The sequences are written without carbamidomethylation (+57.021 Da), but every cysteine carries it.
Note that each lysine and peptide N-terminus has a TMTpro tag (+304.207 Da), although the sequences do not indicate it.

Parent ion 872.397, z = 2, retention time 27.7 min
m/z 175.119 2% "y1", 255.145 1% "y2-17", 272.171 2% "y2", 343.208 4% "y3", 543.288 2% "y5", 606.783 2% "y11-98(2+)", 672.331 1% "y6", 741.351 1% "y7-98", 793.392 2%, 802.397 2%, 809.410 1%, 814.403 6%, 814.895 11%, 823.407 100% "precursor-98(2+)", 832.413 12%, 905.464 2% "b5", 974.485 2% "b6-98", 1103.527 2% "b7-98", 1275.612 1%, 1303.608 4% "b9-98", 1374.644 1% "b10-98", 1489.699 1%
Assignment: EGREES(ph)EAEAPR
Chance of being right: 99%
PTMs: phosphorylation on S6
Molecular formula: C61[13C]7H112N19[15N]2O30P
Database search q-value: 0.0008
Protein match: Nestin (NES, P48681)

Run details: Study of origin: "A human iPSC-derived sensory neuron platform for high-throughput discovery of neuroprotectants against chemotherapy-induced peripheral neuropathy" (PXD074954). Species of origin: Homo sapiens. The protease used was trypsin. Acquired on Orbitrap Ascend with HCD.